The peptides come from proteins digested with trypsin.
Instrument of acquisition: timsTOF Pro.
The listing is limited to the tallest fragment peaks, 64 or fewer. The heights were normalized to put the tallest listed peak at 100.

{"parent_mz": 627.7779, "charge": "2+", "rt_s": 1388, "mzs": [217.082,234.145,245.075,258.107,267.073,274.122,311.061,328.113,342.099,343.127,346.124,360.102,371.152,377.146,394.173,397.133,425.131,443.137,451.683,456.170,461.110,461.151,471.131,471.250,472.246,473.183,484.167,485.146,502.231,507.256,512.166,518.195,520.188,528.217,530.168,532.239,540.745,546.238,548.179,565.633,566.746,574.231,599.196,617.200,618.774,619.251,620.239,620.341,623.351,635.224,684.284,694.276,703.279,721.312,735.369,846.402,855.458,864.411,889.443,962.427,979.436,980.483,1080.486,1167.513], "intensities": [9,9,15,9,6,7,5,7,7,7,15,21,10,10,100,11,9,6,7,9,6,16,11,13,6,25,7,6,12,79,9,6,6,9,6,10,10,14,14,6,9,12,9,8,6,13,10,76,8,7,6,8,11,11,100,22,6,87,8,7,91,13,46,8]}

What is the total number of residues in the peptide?
The peptide is 11 residues long.

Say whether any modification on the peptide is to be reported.
Yes. Modification entry: carbamidomethylation on C9.

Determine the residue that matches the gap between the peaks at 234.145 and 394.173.
A residue mass of 160.031, that of cysteine (C) with carbamidomethylation, matches the observed gap of 160.028.

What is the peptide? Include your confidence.
SSTDEDIIC(cam)SK (prob. 0.99)

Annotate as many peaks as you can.
217.082 = int(TD) | 234.145 = y2 | 245.075 = int(DE) | 258.107 = b3-H2O | 274.122 = int(IC(cam)) | 328.113 = int(TDE-H2O) | 346.124 = int(TDE) | 360.102 = int(DED) | 377.146 = y3-NH3 | 394.173 = y3 | 461.151 = int(TDED) | 473.183 = int(DEDI) | 502.231 = int(DIIC(cam)) | 507.256 = y4 | 520.188 = b5 | 532.239 = y9-NH3^2 | 540.745 = y9^2 | 617.200 = b6-H2O | 618.774 = precursor-H2O^2 | 620.341 = y5 | 735.369 = y6 | 846.402 = y7-H2O | 864.411 = y7 | 979.436 = y8 | 1080.486 = y9 | 1167.513 = y10

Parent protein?
Uncharacterized protein (LOC110530587, A0A8C7VW61, Oncorhynchus mykiss), residues 1488 to 1498 (not unique: other genes encoding it, 1).

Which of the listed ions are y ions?
y2, y3, y4, y5, y6, y7, y8, y9 and y10.

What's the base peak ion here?
The ion y3 gives the peak at m/z 394.173; it corresponds to the last 3 residues (CSK), charge 1+.

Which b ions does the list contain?
b5.